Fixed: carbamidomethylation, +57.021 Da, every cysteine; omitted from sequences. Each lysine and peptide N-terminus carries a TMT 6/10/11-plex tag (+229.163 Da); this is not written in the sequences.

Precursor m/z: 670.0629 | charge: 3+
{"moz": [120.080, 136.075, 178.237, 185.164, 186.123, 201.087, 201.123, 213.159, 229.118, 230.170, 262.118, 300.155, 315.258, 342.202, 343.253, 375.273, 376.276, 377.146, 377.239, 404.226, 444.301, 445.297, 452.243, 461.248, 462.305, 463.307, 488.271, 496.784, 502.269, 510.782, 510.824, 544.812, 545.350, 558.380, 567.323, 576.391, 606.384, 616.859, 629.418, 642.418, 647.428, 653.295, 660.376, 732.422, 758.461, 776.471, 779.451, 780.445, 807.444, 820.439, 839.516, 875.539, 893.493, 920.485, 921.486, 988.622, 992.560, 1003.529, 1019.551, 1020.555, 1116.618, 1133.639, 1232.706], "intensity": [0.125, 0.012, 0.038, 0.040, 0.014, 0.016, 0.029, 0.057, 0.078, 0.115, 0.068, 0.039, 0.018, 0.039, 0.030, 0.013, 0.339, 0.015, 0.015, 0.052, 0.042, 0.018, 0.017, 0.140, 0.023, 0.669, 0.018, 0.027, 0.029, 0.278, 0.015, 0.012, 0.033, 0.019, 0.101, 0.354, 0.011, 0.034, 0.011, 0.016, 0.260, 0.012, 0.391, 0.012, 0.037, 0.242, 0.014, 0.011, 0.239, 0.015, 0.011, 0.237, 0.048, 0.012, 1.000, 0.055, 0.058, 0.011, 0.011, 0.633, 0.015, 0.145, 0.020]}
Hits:
  LTTDFNVIVEALSK [high]
Modifications: only the fixed ones; Calculated mass: 2007.1658 Da; Mass error: +0.5 ppm; Share of listed intensity explained: 86%; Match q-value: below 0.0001; From protein: Small RNA binding exonuclease protection factor La (SSB, A0ABI7ZJN1); Protein's organism: Felis catus; Precursor neutral mass: 2007.167 Da
Identified fragments: 120.08 [imm(F)] | 185.16 [int. VI-CO] | 201.09 [int. EA] | 201.12 [int. LS] | 213.16 [int. VI] | 229.12 [int. VE] | 230.17 [cleaved tag] | 262.12 [int. FN] | 300.16 [int. VEA] | 315.26 [a1] | 342.20 [int. IVE] | 343.25 [b1] | 376.28 [y1] | 377.15 [int. DFN] | 444.30 [b2] | 445.30 [y2-H2O] | 463.31 [y2] | 545.35 [b3] | 558.38 [y3-H2O] | 576.39 [y3] | 629.42 [y4-H2O] | 647.43 [y4] | 660.38 [b4] | 732.42 [y11(2+)] | 758.46 [y5-H2O] | 776.47 [y5] | 779.45 [a5] | 807.44 [b5] | 875.54 [y6] | 893.49 [a6] | 921.49 [b6] | 988.62 [y7] | 992.56 [a7] | 1003.53 [b7-NH3] | 1020.56 [b7] | 1116.62 [b8-NH3] | 1133.64 [b8] | 1232.71 [b9]

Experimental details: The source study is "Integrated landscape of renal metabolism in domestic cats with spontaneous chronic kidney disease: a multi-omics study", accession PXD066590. Organism: Felis catus. Recorded for this sample: material: kidney medulla. Protein digestion was performed with trypsin. Acquisition was done on Orbitrap Fusion Lumos.